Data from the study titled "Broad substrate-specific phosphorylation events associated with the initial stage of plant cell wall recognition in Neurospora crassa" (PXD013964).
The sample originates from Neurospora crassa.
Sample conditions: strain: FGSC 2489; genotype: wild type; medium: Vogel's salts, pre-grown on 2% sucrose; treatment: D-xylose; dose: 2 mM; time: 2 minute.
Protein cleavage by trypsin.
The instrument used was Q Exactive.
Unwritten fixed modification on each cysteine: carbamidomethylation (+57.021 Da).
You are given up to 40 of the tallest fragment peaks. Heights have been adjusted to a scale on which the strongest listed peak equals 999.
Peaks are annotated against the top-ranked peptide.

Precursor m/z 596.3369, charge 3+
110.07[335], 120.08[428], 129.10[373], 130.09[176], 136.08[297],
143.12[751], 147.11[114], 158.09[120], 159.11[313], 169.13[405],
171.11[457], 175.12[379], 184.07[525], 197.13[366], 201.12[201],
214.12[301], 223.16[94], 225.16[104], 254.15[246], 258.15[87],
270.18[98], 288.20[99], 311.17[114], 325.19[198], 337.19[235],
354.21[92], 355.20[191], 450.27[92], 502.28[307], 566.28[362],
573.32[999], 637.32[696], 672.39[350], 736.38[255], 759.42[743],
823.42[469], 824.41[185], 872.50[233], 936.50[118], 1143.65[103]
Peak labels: {"573.32": "y5-CH4SO", "143.12": "a2", "759.42": "y14++", "637.32": "y5", "823.42": "y7", "171.11": "b2", "175.12": "y1", "566.28": "y4", "672.39": "y6-CH4SO", "502.28": "y4-CH4SO", "736.38": "y6", "254.15": "internal-PVG", "872.50": "y8-CH4SO", "355.20": "internal-PVGT", "158.09": "y1-NH3", "936.50": "y8", "311.17": "internal-VNP", "288.20": "y2", "270.18": "b3", "258.15": "internal-VGT"}
First choice: GIVNPVGTILSVAM(ox)MLR - weak, 50%; GIVNPVGTILSVAMM(ox)LR - weak, 45%
Precursor neutral mass: 1785.989 Da